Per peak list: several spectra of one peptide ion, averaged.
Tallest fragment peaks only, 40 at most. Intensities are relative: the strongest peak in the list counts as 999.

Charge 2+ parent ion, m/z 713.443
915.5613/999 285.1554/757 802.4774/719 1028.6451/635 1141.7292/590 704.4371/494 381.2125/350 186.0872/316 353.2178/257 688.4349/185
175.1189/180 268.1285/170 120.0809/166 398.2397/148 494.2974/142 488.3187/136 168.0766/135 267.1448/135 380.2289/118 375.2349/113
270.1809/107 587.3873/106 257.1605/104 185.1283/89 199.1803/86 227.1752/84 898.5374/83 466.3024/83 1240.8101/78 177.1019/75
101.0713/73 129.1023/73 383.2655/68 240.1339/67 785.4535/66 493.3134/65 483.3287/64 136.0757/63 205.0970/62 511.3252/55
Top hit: QGVLLLNTVLTVR (secure, 99%)
Modifications: none
Formula: C64H116N18O18
Backbone bonds with an ion: 10 of 12
From protein: Uracil-DNA glycosylase (ung, P12295)
Order not shown by the fragments: Q1-G2, T11-V12
Peak annotations:
101.0713,a1
168.0766,b2-H2O
175.1189,y1
186.0872,b2
199.1803,internal LL-CO
227.1752,internal LL
257.1605,a3
267.1448,b3-H2O
268.1285,b3-NH3
270.1809,internal GVL
285.1554,b3
375.2349,y3
380.2289,b4-H2O
381.2125,b4-NH3
383.2655,internal GVLL
398.2397,b4
483.3287,a5
488.3187,y4
493.3134,b5-H2O
494.2974,b5-NH3
511.3252,b5
587.3873,y5
688.4349,y6
704.4371,precursor-H2O++
785.4535,y7-NH3
802.4774,y7
898.5374,y8-NH3
915.5613,y8
1028.6451,y9
1141.7292,y10

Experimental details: This one is from Escherichia coli. Fragmentation was done with HCD.